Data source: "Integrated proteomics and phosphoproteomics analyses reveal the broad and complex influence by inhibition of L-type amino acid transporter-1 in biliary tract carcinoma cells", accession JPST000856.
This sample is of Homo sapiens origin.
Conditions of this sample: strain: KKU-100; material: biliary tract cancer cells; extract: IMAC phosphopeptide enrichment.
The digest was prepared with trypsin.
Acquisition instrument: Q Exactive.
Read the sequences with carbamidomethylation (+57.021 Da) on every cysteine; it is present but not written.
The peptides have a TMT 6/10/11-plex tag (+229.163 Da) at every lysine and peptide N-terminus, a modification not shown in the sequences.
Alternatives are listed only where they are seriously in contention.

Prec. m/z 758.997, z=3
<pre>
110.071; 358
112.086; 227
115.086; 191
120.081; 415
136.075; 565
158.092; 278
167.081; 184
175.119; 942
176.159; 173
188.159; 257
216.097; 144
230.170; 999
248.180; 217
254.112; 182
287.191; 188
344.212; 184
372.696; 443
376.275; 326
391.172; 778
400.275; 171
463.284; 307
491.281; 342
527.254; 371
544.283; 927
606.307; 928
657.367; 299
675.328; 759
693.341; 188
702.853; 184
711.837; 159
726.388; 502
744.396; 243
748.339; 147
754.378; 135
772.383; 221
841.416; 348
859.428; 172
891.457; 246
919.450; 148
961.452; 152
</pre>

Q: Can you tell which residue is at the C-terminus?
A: R, arginine.

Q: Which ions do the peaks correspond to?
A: [(175.12, "y1 +R"), (544.28, "y5"), (657.37, "y6 +L"), (287.19, "b1 +G"), (344.21, "b2 +G"), (491.28, "b3 +F"), (606.31, "b4 +D"), (158.09, "y1-NH3"), (527.25, "y5-NH3"), (726.39, "y7-H3PO4"), (841.42, "y8-H3PO4"), (702.85, "y12-H3PO4++"), (675.33, "b5-H3PO4"), (772.38, "b6-H3PO4"), (919.45, "b7-H3PO4"), (463.28, "a3"), (216.10, "int SQ"), (112.09, "Imm-R-NH3"), (120.08, "Imm-F"), (136.08, "Imm-Y"), (230.17, "tag ion")]

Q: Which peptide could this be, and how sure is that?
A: GGFDS[+79.9663]PFYRDS[+79.9663]LPGSQR
ID confidence: probable, 90%
Other possibilities: GGFDS[+79.9663]PFY[+79.9663]RDSLPGSQR - unlikely, 5%
Too few site-determining ions to place the modification firmly.

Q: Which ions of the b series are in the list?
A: b1, b2, b3 and b4.

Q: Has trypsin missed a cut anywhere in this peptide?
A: Yes: after R9 (1 in all).

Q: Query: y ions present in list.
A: y1, y5 and y6.